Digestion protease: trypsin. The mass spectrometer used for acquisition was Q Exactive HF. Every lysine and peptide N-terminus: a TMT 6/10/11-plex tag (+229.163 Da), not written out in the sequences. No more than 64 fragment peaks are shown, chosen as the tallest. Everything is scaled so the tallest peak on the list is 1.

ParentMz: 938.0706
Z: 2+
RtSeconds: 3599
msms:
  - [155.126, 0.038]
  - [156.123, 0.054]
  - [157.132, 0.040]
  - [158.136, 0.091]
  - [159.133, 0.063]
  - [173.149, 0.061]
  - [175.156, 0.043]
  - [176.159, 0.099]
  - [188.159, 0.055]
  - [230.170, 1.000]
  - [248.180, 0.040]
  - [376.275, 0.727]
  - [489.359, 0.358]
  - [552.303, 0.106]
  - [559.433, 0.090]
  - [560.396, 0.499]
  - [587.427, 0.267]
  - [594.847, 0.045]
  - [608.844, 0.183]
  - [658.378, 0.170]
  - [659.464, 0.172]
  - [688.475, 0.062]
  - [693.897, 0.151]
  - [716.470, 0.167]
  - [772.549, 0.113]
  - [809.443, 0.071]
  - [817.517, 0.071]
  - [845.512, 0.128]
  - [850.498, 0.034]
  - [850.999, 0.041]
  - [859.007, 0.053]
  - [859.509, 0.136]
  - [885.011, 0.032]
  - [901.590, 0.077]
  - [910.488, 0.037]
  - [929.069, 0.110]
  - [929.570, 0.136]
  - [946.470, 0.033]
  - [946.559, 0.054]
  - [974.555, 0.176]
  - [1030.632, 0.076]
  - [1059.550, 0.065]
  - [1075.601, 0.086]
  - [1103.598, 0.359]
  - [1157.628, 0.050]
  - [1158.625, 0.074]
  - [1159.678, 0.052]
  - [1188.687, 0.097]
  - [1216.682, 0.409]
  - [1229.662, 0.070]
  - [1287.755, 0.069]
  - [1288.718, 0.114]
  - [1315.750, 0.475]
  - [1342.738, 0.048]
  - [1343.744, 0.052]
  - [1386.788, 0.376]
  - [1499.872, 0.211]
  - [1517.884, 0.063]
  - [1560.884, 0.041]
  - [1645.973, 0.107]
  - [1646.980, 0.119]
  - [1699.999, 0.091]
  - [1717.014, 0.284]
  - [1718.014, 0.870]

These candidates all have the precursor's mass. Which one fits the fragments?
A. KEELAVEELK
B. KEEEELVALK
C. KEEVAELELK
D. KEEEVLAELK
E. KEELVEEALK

B, KEEEELVALK. b and y ions with a match: 11 for A, 22 for B, 11 for C, 13 for D and 14 for E.

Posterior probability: 0.99
Assigned peaks:
  230.170 cleaved tag
  376.275 y1
  489.359 y2
  552.303 b5(2+)
  559.433 a1
  560.396 y3
  587.427 b1
  608.844 b6(2+)
  658.378 b7(2+)
  659.464 y4
  688.475 a2
  693.897 b8(2+)
  716.470 b2
  772.549 y5
  817.517 a3
  845.512 b3
  901.590 y6
  929.069 precursor-18(2+)
  929.570 precursor-18(2+) iso1
  946.559 a4
  974.555 b4
  1030.632 y7
  1075.601 a5
  1103.598 b5
  1159.678 y8
  1188.687 a6
  1216.682 b6
  1287.755 a7
  1288.718 y9
  1315.750 b7
  1386.788 b8
  1499.872 b9